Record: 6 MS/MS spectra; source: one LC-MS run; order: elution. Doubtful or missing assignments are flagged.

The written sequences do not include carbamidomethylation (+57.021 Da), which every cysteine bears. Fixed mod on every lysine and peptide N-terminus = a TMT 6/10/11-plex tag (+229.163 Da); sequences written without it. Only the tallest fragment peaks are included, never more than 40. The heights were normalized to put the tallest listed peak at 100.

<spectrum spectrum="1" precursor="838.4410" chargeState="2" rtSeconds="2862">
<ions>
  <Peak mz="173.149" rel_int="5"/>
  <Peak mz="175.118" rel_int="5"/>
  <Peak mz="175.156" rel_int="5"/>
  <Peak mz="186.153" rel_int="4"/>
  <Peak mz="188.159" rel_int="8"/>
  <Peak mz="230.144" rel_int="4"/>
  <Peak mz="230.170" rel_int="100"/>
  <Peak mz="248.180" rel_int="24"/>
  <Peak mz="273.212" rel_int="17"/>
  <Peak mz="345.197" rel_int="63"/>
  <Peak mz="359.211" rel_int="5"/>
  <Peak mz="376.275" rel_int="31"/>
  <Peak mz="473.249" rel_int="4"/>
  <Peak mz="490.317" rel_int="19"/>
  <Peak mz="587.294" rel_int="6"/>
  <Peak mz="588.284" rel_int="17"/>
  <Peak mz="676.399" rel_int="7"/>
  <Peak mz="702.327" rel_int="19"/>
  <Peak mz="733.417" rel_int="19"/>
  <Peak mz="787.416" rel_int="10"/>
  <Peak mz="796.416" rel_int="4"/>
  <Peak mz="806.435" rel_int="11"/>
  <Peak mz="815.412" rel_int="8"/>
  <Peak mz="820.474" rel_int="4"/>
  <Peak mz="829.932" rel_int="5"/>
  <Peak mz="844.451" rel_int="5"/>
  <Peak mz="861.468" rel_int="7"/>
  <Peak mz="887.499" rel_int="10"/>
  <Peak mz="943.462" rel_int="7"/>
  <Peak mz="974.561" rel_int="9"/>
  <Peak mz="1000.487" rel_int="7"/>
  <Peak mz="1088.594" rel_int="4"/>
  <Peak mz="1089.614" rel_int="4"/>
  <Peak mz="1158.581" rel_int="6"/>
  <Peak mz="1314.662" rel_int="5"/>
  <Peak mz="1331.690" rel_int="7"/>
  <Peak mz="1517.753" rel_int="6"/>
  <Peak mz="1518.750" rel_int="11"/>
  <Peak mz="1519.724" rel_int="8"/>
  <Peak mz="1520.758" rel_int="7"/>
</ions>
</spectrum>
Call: N(+0.98)QDNLQGWNK (confidence 0.99)
Elemental formula: C67[13C]8H116N18[15N]2O23; Observed mass: 1674.867 Da
Assignments: cleaved tag at 230.17, b1 at 345.20, y1 at 376.28, b2 at 473.25, y2 at 490.32, b3 at 588.28, y3 at 676.40, b4 at 702.33, y4 at 733.42, a5 at 787.42, b5 at 815.41, prec-NH3^2 at 829.93, y5-NH3 at 844.45, y5 at 861.47, b6 at 943.46, y6 at 974.56, b7 at 1000.49, y7 at 1088.59, y9-NH3 at 1314.66, y9 at 1331.69

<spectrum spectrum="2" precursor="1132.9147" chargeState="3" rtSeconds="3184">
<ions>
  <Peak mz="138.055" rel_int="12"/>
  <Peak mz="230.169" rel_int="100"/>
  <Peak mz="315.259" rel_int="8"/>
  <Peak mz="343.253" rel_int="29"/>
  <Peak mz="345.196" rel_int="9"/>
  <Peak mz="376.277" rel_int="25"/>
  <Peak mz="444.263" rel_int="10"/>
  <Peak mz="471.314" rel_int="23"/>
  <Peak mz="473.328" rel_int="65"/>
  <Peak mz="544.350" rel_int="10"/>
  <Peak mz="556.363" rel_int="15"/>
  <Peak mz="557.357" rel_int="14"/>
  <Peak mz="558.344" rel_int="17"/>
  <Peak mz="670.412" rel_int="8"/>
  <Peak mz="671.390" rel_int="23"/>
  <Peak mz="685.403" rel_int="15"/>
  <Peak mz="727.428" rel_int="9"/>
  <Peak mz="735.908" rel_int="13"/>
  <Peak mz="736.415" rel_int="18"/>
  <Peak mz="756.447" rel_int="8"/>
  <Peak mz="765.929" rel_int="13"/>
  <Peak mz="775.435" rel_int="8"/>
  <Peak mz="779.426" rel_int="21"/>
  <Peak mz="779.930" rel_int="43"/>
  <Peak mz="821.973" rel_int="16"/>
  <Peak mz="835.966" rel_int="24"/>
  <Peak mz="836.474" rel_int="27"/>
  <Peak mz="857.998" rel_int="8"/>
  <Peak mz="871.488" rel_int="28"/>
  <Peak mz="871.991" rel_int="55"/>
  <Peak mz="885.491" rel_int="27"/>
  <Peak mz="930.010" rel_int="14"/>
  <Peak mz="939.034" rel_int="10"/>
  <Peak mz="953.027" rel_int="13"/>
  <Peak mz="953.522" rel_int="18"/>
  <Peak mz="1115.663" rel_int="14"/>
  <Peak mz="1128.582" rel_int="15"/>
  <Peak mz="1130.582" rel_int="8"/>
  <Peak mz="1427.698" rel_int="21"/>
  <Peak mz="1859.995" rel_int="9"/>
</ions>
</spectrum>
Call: LQAESKPEESLAYPSDGGEGTGNM(+15.99)PK as its M+1 isotope (confidence 0.50) or LQAESKPEESLAYP(+15.99)SDGGEGTGNMPK as its M+1 isotope (confidence 0.40)
Observed mass: 3395.722 Da (M+1 peak)
Assignments (top candidate): cleaved tag at 230.17, a1 at 315.26, b1 at 343.25, y1 at 376.28, b2 at 471.31, y2 at 473.33, y3-CH4SO at 556.36, b6^2 at 558.34, b4 at 671.39, y5-CH4SO at 727.43, b9^2 at 735.91, b9^2+i at 736.42, b10^2 at 779.43, b10^2+i at 779.93, b11^2 at 835.97, b11^2+i at 836.47, b12^2 at 871.49, b12^2+i at 871.99, y7-CH4SO at 885.49, b13^2 at 953.03, b13^2+i at 953.52, b6 at 1115.66, y10-CH4SO at 1128.58, y23^2 at 1427.70

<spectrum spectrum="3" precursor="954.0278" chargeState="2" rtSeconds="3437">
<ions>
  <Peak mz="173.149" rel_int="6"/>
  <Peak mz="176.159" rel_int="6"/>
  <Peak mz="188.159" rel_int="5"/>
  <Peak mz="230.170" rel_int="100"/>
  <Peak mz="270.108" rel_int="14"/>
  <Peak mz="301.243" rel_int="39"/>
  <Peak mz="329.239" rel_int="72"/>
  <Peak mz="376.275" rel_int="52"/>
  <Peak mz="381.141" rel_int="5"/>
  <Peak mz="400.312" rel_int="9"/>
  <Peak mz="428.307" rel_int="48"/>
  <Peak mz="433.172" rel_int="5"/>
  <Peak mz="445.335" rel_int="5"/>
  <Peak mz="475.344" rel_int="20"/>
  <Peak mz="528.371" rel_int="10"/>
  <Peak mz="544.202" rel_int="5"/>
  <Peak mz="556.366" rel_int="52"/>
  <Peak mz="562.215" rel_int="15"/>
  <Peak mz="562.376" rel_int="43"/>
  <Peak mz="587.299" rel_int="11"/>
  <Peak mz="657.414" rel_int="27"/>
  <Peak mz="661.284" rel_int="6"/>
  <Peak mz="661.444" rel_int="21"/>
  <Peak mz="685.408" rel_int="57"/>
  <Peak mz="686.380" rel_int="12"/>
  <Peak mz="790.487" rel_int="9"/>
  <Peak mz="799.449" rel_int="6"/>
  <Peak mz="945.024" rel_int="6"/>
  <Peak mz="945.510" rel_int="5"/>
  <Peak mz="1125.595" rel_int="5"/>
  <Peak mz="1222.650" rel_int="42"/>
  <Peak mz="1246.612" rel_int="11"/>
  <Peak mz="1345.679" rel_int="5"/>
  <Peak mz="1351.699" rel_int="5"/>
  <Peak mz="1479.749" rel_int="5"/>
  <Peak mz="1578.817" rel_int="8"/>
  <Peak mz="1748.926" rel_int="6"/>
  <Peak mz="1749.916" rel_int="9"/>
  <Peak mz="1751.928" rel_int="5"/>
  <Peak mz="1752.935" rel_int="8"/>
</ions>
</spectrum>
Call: VVQEPGDYEVSVK (confidence 0.99)
Elemental formula: C80[13C]8H141N17[15N]2O27; Observed mass: 1906.041 Da; Peptide ends: one end was not made by the enzyme
Assignments: cleaved tag at 230.17, PGD internal at 270.11, a1 at 301.24, b1 at 329.24, y1 at 376.28, a2 at 400.31, b2 at 428.31, PGDY internal at 433.17, y2 at 475.34, a3 at 528.37, b3 at 556.37, PGDYE internal at 562.22, y3 at 562.38, a4 at 657.41, PGDYEV internal at 661.28, y4 at 661.44, b4 at 685.41, y5 at 790.49, prec-H2O^2 at 945.02, prec-NH3^2 at 945.51, y8 at 1125.60, y9 at 1222.65, b9 at 1246.61, b10 at 1345.68, y10 at 1351.70, y11 at 1479.75, y12 at 1578.82

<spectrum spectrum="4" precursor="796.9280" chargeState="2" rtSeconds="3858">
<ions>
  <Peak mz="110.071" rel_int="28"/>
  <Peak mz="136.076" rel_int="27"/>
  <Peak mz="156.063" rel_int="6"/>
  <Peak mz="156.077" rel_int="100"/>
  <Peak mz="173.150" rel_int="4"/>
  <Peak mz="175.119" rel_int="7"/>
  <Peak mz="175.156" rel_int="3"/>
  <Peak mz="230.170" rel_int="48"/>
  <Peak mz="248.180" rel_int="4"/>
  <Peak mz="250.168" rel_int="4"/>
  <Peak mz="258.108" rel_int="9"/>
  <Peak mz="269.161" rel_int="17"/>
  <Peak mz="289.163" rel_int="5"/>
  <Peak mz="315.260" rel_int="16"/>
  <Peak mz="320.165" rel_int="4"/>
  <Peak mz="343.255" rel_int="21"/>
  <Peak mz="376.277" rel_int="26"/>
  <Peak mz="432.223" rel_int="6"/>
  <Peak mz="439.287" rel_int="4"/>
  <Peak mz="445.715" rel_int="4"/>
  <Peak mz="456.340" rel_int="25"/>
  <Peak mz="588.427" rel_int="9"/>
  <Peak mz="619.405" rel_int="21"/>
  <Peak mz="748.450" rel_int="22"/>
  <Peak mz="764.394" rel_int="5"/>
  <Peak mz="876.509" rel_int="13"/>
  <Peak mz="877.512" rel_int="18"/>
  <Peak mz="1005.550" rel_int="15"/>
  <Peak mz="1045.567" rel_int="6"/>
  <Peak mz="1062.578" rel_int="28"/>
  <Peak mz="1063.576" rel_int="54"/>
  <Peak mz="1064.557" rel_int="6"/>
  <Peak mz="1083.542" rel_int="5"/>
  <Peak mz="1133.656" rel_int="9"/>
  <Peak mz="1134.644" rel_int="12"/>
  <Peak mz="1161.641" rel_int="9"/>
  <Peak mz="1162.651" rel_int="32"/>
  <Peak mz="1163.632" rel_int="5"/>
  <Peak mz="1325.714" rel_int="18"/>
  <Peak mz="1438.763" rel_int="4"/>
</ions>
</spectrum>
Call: IIYEQEGVYIH (confidence 0.99)
Elemental formula: C72[13C]4H114N15[15N]O21; Observed mass: 1591.841 Da; Peptide ends: one end was not made by the enzyme
Assignments: imm(H) at 110.07, imm(Y) at 136.08, y1 at 156.08, cleaved tag at 230.17, EQ internal at 258.11, y2 at 269.16, a1 at 315.26, b1 at 343.26, y3 at 432.22, b2 at 456.34, b3 at 619.41, b4 at 748.45, b5 at 876.51, b6 at 1005.55, b7 at 1062.58, b8 at 1161.64

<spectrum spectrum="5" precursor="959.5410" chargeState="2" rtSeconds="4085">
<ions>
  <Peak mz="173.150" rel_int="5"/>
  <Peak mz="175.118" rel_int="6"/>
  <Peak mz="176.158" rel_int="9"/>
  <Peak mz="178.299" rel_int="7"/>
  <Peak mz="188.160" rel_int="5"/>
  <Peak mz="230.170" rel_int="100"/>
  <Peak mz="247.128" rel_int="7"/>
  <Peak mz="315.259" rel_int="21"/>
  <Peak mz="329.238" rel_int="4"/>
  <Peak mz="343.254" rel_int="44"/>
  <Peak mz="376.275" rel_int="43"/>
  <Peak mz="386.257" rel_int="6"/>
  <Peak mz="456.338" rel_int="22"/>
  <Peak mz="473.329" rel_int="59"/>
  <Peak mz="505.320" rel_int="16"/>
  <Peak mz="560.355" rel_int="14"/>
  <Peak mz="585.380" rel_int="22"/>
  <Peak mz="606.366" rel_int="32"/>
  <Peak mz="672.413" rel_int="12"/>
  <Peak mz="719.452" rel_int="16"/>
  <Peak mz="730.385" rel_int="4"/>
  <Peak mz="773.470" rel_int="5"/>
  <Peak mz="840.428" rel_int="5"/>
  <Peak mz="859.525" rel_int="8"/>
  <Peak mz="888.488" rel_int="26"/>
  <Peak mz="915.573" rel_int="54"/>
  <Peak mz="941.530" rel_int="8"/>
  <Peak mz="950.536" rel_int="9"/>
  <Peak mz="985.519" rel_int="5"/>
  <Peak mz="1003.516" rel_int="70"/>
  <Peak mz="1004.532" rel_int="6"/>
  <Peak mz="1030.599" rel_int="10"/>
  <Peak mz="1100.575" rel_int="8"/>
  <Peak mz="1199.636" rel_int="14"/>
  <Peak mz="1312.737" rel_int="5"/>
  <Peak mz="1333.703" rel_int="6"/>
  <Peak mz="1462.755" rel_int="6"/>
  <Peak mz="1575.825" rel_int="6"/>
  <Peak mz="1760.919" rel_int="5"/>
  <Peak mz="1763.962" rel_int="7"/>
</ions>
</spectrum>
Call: LLESTDDPVITEK (confidence 0.99)
Elemental formula: C79[13C]8H146N16[15N]2O29; Observed mass: 1917.067 Da; Peptide ends: one end was not made by the enzyme
Assignments: cleaved tag at 230.17, a1 at 315.26, b1 at 343.25, y1 at 376.28, b2 at 456.34, y2 at 505.32, b3 at 585.38, y3 at 606.37, b4 at 672.41, y4 at 719.45, b6 at 888.49, y6 at 915.57, prec-H2O^2 at 950.54, b7 at 1003.52, y7 at 1030.60, b8 at 1100.58, b9 at 1199.64, y10 at 1333.70, y11 at 1462.76, y12 at 1575.83

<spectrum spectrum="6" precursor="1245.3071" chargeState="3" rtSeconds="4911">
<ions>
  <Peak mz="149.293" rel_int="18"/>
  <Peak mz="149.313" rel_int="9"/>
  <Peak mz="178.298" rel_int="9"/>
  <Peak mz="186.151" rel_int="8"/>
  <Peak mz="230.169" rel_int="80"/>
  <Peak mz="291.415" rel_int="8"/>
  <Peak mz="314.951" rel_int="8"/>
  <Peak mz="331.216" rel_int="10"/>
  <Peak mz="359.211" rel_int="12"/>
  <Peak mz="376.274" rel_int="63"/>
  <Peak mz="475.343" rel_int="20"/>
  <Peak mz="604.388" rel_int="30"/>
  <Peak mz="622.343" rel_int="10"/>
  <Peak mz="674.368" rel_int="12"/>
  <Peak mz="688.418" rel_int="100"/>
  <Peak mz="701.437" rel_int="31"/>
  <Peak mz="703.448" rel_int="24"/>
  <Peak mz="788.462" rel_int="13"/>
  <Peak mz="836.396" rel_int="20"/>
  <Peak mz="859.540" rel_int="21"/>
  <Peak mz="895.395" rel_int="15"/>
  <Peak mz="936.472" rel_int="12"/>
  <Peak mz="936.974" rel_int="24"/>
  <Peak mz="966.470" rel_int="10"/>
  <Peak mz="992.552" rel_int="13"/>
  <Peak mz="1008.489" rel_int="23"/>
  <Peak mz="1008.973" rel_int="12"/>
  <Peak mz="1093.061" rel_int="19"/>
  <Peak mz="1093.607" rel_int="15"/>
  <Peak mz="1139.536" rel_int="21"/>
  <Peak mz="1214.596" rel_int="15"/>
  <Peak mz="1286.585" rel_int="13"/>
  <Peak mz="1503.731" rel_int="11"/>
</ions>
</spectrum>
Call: ENSFESSLEFKN(+0.98)SGPVSEVNTGFSPEVK (confidence 0.85)
Elemental formula: C157[13C]12H260N35[15N]3O56; Observed mass: 3732.899 Da
Assignments: cleaved tag at 230.17, a1 at 331.22, b1 at 359.21, y1 at 376.27, y2 at 475.34, y3 at 604.39, y4 at 701.44, y5 at 788.46, b5 at 836.40, b12^2 at 936.47, b12^2+i at 936.97, y7 at 992.55, y8 at 1093.61, b18^2 at 1214.60

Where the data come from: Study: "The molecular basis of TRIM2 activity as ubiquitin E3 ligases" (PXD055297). The study's record names Homo sapiens and Mus musculus. Recorded for this sample: method: TMT isobaric labelling, high pH reversed-phase fractionation, nanoLC-MS/MS DDA; fraction: fraction 10. The enzyme used for digestion was trypsin. Dissociation method: HCD.